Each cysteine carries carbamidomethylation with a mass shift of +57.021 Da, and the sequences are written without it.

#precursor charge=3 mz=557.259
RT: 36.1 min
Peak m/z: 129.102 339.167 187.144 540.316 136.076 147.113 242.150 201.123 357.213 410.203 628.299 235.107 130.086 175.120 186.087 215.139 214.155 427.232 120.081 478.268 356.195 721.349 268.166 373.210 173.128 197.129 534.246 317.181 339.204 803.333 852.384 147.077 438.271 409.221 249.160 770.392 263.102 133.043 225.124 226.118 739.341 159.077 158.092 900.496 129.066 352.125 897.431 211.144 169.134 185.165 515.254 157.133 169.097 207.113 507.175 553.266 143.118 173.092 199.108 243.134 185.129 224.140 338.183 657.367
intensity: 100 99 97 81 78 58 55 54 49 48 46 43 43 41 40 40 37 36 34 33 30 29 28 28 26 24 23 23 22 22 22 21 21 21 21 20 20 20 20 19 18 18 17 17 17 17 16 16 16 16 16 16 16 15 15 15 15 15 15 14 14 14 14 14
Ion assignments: [(129.102, "y1-18"), (130.086, "y1-17"), (133.043, "immonium C(cam)"), (136.076, "immonium Y"), (147.113, "y1"), (553.266, "y4"), (739.341, "y5"), (803.333, "b6")]
Sequence: RLEECDKWYQDK
Certainty: 0.90
Molecular formula: C72H108N20O24S
Calculated mass: 1668.7566 Da
Source protein: Ribosomal protein L13a (GL50803_0011247, A8BU75)
Position in protein: 157-168
Protein's organism: Giardia intestinalis
Precursor neutral mass: 1668.755 Da

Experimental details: Biological source: Giardia lamblia ATCC 50803. Experimental condition: material: trophozoite cells; medium: TYI-S-33; strain: WB-C6; genotype: parental, metronidazole sensitive. Digestion was done with trypsin. Tandem mass spectra were obtained on Q Exactive Plus by means of HCD fragmentation.